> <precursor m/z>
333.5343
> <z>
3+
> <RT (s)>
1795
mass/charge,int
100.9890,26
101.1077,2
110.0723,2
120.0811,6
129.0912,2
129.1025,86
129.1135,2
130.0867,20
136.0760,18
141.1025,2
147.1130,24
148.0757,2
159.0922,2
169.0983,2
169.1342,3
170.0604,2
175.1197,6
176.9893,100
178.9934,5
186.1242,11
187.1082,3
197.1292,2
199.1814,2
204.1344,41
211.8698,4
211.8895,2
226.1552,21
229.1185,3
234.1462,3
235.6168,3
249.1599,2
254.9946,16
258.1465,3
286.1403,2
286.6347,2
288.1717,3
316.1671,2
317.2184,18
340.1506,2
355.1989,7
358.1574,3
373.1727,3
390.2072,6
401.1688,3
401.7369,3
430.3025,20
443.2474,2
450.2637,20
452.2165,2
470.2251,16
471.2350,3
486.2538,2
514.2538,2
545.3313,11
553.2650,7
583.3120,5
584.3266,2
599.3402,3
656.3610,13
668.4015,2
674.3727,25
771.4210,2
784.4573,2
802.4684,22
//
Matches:
1. VPKEN(deam)LLGK	near certain, 99%
Monoisotopic mass: 997.5808 Da
Matched intensity: 56%
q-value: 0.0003
Source protein: Acyl-CoA dehydrogenase, short-chain specific (acdB, Q188I5)
Position in protein: 217-225
Species: Clostridioides difficile
Order taken from the database: none
Matched peaks:
101.1077: immonium K
129.1025: y1-H2O
130.0867: y1-NH3
147.1130: y1
169.1342: a2
186.1242: y2-H2O
187.1082: y2-NH3
197.1292: b2
204.1344: y2
317.2184: y3
355.1989: int. PKE
373.1727: int. KEN(deam)
401.7369: y7++
430.3025: y4
450.2637: y8++
470.2251: int. PKEN(deam)
486.2538: int. KEN(deam)L
545.3313: y5
583.3120: int. PKEN(deam)L
656.3610: y6-H2O
674.3727: y6
784.4573: y7-H2O
802.4684: y7

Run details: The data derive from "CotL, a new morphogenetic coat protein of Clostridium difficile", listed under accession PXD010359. The biological material was derived from Clostridioides difficile 630. Recorded for this sample: strain: 630; material: spores; extract: total spore proteins, urea 8 M. The protease used was trypsin. Mass spectrometer: Q Exactive HF. Fragmentation method: HCD.